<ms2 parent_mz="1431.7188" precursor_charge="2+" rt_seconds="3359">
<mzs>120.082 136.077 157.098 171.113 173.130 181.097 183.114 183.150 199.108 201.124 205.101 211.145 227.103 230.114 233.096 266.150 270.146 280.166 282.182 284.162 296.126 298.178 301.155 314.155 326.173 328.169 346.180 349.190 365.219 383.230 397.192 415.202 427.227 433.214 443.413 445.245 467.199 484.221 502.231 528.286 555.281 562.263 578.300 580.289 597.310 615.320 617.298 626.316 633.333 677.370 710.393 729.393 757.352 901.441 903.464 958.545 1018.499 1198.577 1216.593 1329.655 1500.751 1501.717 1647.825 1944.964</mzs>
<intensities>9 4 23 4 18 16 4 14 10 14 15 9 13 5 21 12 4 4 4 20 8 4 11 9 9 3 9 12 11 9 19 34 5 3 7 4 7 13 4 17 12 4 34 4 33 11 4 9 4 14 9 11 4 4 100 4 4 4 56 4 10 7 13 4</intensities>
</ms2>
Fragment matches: Imm-F (120.082); IG internal (171.113); IS-CO internal (173.130); PT-H2O internal (181.097); IS-H2O internal (183.114); LP-CO internal (183.150); PT internal (199.108); IS internal (201.124); a2 (205.101); LP internal (211.145); PE internal (227.103); TQ internal (230.114); b2 (233.096); PTV-H2O internal (280.166); PTV internal (298.178); TQA internal (301.155); PEV internal (326.173); b3-H2O (328.169); b3 (346.180); y3 (349.190); b4-H2O (415.202); b4 (433.214); PTVF internal (445.245); b5-H2O (528.286); PEVTQ internal (555.281); y5 (578.300); b6-H2O (615.320); PEVTQA internal (626.316); b6 (633.333); y6 (677.370); y8 (903.464); y9 (1018.499); y11-H2O (1198.577); y11 (1216.593); y12 (1329.655); y14 (1500.751); y15 (1647.825); y18 (1944.964)
ID: TMISLSIGDPTVFGNLPTDPEVTQAMK
Confidence: confident, 99%
Modifications: none
Formula: C125H204N30O42S2
Theoretical neutral mass: 2861.4191 Da
Precursor error: +1.4 ppm
Species: Homo sapiens

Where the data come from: The sample is from Homo sapiens. Proteins were digested with trypsin. Which fragmentation method? HCD.